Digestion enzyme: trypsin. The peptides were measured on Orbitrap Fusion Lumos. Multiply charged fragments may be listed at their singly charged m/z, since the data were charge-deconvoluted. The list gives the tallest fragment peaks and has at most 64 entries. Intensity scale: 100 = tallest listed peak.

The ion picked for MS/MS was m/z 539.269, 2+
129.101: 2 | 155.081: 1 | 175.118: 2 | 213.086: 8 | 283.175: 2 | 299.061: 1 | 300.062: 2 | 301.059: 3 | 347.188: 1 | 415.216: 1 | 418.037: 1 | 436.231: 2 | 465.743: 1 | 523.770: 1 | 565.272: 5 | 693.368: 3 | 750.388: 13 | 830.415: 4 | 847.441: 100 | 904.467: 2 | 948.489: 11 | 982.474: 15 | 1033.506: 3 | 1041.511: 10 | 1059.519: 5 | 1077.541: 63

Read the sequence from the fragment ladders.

Precursor neutral mass is 1076.523 Da (m/z 539.269, charge state 2+).

y ladder (C-terminus first), start = water + proton (19.018):
y1 175.118: +156.100 = R
y3 436.231: +261.113 = maybe F + N; order not shown
y4 565.272: +129.041 = E
y5 693.368: +128.096 = K
y6 750.388: +57.020 = G
y7 847.441: +97.053 = P
y8 948.489: +101.048 = T
From the last y ion to the intact peptide (MH+): 129.04 = maybe E

That gives <129.04>TPGKE<261.113>R; these steps do not settle the rest.

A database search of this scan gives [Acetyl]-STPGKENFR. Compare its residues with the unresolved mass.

129.04 Da is [Acetyl]-S, whose residues add up to 129.043.
261.113 Da is NF, whose residues add up to 261.111.
Its calculated mass is 1076.525 Da, and the precursor gives 1076.523.

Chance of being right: 99%
Annotated peaks: y1 175.118 | y3 436.231 | y4 565.272 | y5 693.368 | y5^2 347.188 | y6 750.388 | y7 847.441 | y8 948.489 | y7-NH3 830.415 | y7-H2O^2 415.216 | y8-H2O^2 465.743 | b2-H2O 213.086 | int. PG 155.081 | int. PGK 283.175